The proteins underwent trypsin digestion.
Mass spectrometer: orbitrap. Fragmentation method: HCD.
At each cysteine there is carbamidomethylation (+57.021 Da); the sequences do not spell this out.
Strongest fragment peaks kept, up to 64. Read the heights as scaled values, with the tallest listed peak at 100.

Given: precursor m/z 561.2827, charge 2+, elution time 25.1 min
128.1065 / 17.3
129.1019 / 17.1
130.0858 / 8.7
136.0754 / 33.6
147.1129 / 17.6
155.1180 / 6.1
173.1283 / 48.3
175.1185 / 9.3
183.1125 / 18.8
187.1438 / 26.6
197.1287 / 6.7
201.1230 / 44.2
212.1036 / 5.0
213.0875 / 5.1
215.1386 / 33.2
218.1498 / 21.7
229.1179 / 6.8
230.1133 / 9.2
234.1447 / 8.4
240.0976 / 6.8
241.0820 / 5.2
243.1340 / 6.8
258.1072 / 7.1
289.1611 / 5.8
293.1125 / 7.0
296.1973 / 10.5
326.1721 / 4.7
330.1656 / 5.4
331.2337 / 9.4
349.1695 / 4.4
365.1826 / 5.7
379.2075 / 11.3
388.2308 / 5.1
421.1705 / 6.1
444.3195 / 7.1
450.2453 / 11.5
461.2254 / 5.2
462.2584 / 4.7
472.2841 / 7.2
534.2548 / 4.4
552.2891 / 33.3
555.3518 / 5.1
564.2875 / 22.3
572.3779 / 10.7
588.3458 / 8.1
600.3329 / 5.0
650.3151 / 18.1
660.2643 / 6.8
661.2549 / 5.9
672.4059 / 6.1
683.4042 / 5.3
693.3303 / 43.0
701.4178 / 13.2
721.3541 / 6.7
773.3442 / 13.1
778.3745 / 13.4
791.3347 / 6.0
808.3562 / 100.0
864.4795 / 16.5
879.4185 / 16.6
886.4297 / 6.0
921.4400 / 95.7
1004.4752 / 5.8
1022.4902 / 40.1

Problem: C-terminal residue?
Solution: Arginine, i.e. R.

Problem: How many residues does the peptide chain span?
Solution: The peptide has 10 residues.

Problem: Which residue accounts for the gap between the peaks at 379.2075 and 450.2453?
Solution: A gap of 71.0378 fits alanine (A), residue mass 71.0371.

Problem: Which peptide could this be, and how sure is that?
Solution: VTLDENAGFR
Confidence in the match: near certain, 99%
Lower-ranked matches: none

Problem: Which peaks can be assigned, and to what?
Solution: 175.1185 is y1 +R, 379.2075 is y3 +GF, 450.2453 is y4 +A, 564.2875 is y5 +N, 693.3303 is y6 +E, 808.3562 is y7 +D, 921.4400 is y8 +L, 461.2254 is y8^2, 1022.4902 is y9 +T, 201.1230 is b2 +VT, 791.3347 is y7-17, 1004.4752 is y9-18, 183.1125 is b2-18, 296.1973 is b3-18, 173.1283 is a2, 187.1438 is internal TL-28, 197.1287 is internal TL-18, 215.1386 is internal TL, 229.1179 is internal LD, 330.1656 is internal TLD

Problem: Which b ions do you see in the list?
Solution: b2.

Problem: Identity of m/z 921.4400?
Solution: Identity of m/z 921.4400: y8 - the last 8 residues (LDENAGFR), charge 1+.